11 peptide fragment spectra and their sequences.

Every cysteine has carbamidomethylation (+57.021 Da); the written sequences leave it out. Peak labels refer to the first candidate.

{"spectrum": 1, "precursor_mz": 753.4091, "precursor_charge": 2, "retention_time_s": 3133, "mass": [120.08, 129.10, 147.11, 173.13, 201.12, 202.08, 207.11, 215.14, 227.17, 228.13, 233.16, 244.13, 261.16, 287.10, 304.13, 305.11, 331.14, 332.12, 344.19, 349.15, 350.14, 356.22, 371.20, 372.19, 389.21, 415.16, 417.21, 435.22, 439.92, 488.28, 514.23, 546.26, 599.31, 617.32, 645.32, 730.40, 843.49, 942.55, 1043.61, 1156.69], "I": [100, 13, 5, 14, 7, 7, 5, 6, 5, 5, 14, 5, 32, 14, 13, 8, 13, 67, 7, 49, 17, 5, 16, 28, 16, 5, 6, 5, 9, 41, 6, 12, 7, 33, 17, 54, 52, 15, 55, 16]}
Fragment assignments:
147.11	y1
261.16	y2
389.21	y3
488.28	y4
617.32	y5
730.40	y6
843.49	y7
942.55	y8
1043.61	y9
1156.69	y10
350.14	b3
129.10	y1-18
244.13	y2-17
371.20	y3-18
372.19	y3-17
599.31	y5-18
332.12	b3-18
546.26	b5-18
645.32	b6-18
173.13	internal TV-28
201.12	internal TV
215.14	internal IT
227.17	internal LI
228.13	internal VQ
356.22	internal LIE
120.08	Imm-F
Call: N(+0.98)SFITVLIEVQNK, probability 99%

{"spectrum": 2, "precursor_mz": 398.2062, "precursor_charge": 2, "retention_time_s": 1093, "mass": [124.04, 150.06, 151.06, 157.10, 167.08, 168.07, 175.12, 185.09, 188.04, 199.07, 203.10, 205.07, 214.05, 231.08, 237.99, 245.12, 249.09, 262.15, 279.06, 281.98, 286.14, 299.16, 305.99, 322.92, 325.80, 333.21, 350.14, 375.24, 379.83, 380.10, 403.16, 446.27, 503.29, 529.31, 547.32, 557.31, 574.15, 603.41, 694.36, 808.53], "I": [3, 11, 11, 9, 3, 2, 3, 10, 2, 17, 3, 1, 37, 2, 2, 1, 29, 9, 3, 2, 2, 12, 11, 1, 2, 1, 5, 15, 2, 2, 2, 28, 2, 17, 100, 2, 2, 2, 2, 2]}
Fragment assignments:
175.12	y1
262.15	y2
375.24	y3
446.27	y4
547.32	y5
694.36	y6
249.09	b2
350.14	b3
245.12	y2-17
529.31	y5-18
185.09	b2-64
231.08	b2-18
286.14	b3-64
403.16	b4-18
Call: TM(+15.99)TAISR, probability 99%

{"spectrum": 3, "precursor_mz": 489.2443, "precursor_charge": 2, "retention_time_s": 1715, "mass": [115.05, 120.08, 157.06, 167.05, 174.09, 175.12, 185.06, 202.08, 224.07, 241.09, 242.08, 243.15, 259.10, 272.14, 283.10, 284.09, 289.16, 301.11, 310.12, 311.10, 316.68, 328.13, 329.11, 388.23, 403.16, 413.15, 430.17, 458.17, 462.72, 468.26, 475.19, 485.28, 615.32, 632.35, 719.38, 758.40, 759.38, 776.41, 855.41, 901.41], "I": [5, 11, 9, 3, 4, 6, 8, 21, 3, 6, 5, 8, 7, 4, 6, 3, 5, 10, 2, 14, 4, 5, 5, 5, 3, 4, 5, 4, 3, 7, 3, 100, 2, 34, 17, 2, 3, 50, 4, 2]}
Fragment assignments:
175.12	y1
289.16	y2
388.23	y3
485.28	y4
243.15	y4^2
632.35	y5
316.68	y5^2
719.38	y6
776.41	y7
202.08	b2
259.10	b3
272.14	y2-17
468.26	y4-17
615.32	y5-17
758.40	y7-18
759.38	y7-17
185.06	b2-17
241.09	b3-18
242.08	b3-17
328.13	b4-18
329.11	b4-17
475.19	b5-18
174.09	a2
120.08	Imm-F
Call: SNGSFPVNR, probability 99%

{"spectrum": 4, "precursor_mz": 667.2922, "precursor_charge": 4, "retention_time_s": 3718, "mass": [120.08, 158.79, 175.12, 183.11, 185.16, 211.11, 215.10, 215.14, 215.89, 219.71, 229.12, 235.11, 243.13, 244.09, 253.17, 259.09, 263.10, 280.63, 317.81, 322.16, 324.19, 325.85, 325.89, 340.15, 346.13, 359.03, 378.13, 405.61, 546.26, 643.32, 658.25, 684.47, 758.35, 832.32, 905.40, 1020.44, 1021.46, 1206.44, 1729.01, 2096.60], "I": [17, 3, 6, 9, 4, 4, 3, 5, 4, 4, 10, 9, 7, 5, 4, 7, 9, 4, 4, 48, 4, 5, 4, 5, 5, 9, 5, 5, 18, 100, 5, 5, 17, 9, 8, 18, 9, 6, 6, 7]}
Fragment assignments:
175.12	y1
546.26	y4
643.32	y5
322.16	y5^2
758.35	y6
905.40	y7
1020.44	y8
229.12	b2
832.32	b7
1206.44	b10
211.11	b2-18
340.15	b3-18
215.10	internal VD
215.14	internal EL-28
235.11	internal DF-28
243.13	internal EL
244.09	internal DQ
259.09	internal EE
263.10	internal DF
346.13	internal ETD
378.13	internal DFD
120.08	Imm-F
Call: EVEETDEMDQVELVDFDPNQER, probability 90%

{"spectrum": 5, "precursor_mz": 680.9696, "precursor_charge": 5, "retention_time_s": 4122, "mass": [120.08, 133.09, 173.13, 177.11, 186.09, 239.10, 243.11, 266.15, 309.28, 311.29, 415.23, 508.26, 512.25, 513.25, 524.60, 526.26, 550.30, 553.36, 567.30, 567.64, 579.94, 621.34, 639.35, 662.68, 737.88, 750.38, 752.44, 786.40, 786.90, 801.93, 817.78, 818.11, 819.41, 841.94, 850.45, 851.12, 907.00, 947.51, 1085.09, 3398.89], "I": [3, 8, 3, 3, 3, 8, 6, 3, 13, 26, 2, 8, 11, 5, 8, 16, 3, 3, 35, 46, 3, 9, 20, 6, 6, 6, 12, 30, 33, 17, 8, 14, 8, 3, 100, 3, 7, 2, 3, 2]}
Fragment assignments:
553.36	y4
801.93	y14^2
850.45	y15^2
567.30	y15^3
907.00	y16^2
817.78	y23^3
550.30	b5
621.34	b6
750.38	b7
841.94	y15-17^2
819.41	b8-18
186.09	internal GQ
243.11	internal GGQ
266.15	internal PPA
526.26	internal PSVGGQ
120.08	Imm-F
567.64	y15^3 isotope
818.11	y23^3 isotope
Call: IAAFFAESLPSVGGQIIPPAGYFSQVAEHIRK, probability 90%

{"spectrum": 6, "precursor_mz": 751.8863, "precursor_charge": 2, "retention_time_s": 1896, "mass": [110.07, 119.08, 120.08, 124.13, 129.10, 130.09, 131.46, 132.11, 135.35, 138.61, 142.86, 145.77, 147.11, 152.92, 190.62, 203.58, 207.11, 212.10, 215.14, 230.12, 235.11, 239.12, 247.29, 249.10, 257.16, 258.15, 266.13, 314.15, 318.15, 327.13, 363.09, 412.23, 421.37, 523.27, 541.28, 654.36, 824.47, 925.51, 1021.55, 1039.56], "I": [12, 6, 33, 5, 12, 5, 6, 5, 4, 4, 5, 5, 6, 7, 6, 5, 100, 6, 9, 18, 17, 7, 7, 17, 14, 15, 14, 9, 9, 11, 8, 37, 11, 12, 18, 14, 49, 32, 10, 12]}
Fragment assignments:
147.11	y1
412.23	y3
541.28	y4
654.36	y5
824.47	y7
925.51	y8
1039.56	y9
235.11	b2
129.10	y1-18
130.09	y1-17
257.16	y2-18
258.15	y2-17
523.27	y4-18
1021.55	y9-18
318.15	b3-18
207.11	a2
212.10	internal TQ-18
230.12	internal TQ
266.13	internal HQ
110.07	Imm-H
120.08	Imm-F
Call: SFTQNTGLIEHQK, probability 99%

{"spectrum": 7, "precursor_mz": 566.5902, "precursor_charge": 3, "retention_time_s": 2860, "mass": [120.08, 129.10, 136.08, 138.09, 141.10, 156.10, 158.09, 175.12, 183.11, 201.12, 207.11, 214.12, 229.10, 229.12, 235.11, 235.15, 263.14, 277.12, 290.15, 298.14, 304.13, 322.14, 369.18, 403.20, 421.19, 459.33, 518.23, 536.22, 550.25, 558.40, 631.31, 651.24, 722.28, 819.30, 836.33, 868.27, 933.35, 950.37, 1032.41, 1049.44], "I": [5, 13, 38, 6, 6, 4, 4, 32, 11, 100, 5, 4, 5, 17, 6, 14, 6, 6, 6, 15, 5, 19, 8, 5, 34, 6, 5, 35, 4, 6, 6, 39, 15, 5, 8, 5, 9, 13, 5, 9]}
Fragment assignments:
175.12	y1
290.15	y2
421.19	y3
536.22	y4
651.24	y5
722.28	y6
836.33	y7
950.37	y8
1049.44	y9
229.12	b2
550.25	b5
158.09	y1-17
819.30	y7-17
933.35	y8-17
1032.41	y9-17
298.14	b3-18
369.18	b4-18
631.31	b6-18
201.12	a2
207.11	internal AY-28
214.12	internal VN
229.10	internal NN
235.11	internal AY
235.15	internal YV-28
263.14	internal YV
304.13	internal SAY-18
322.14	internal SAY
136.08	Imm-Y
Call: DLSAYVVNNADDMDR, probability 99%

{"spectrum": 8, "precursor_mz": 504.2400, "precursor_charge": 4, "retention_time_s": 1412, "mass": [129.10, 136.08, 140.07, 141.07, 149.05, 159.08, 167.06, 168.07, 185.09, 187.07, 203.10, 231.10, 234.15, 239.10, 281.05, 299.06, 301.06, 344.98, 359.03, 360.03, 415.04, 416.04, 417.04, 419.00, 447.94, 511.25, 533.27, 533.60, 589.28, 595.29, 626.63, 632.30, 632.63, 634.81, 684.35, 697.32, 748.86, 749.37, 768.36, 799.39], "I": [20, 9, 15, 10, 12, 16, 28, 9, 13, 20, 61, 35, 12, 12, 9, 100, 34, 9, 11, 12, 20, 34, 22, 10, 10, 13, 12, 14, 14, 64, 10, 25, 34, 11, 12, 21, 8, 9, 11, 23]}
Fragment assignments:
234.15	y2
511.25	y4
697.32	y6
768.36	y7
634.81	y11^2
684.35	y12^2
748.86	y13^2
799.39	y14^2
533.27	y14^3
595.29	y16^3
231.10	b2
129.10	y1-18
203.10	a2
136.08	Imm-Y
533.60	y14^3 isotope
749.37	y13^2 isotope
Call: TEGETEVKKDEAGENYSK, probability 99%

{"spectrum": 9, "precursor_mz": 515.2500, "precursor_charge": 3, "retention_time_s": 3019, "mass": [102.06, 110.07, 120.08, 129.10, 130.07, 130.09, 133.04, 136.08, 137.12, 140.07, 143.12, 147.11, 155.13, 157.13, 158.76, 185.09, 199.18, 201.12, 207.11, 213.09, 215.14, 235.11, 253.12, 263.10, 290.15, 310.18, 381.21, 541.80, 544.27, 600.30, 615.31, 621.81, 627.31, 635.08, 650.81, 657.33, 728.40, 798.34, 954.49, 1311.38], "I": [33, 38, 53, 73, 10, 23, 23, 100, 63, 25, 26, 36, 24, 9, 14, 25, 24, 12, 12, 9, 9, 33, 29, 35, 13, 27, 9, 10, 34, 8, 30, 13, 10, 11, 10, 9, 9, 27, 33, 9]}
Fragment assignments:
147.11	y1
310.18	y2
381.21	y3
544.27	y4
615.31	y5
728.40	y6
954.49	y8
541.80	y9^2
621.81	y10^2
657.33	y11^2
129.10	y1-18
130.09	y1-17
213.09	b2-18
798.34	b7-18
102.06	a1
207.11	internal AY-28
235.11	internal AY
133.04	Imm-C(cam)
136.08	Imm-Y
Call: Q(+0.98)TACKPEIAYAYK, probability 90%

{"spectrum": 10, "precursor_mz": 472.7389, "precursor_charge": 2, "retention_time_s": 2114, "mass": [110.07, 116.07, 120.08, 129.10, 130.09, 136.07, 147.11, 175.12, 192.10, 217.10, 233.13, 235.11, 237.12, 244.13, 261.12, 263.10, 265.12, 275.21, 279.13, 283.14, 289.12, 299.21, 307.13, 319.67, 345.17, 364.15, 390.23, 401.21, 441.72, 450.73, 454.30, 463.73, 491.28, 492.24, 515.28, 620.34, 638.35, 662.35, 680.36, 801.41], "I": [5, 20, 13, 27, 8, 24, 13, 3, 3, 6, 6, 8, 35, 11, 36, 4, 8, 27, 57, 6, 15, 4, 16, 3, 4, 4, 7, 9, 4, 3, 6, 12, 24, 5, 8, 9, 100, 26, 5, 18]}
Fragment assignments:
147.11	y1
275.21	y2
390.23	y3
491.28	y4
638.35	y5
319.67	y5^2
801.41	y6
401.21	y6^2
307.13	b2
129.10	y1-18
130.09	y1-17
620.34	y5-18
289.12	b2-18
116.07	a1
279.13	a2
463.73	prec-18^2
244.13	internal DK
345.17	internal TDK
364.15	internal FTD
492.24	internal FTDK
120.08	Imm-F
136.07	Imm-Y
Call: (+42.01)-TYFTDKK, probability 99%

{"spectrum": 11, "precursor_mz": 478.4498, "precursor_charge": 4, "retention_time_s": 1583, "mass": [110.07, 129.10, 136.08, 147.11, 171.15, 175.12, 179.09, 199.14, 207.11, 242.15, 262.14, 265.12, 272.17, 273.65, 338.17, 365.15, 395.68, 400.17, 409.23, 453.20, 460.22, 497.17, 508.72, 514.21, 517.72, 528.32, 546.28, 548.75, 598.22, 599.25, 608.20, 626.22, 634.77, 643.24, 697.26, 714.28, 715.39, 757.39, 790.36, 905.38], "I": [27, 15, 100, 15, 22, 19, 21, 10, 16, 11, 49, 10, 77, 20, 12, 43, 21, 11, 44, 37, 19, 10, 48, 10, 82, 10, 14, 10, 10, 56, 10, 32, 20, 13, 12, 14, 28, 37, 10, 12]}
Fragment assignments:
175.12	y1
272.17	y2
409.23	y3
546.28	y4
273.65	y4^2
338.17	y5^2
790.36	y6
395.68	y6^2
905.38	y7
453.20	y7^2
517.72	y8^2
599.25	y9^2
634.77	y10^2
514.21	b4
643.24	b5
714.28	b6
508.72	y8-18^2
497.17	b4-17
626.22	b5-17
697.26	b6-17
110.07	Imm-H
136.08	Imm-Y
Call: (+42.01)-HYNGEAYEDDEHHPR, probability 99%

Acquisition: The sample material stems from Homo sapiens. Digested with trypsin. Fragmentation was carried out by HCD.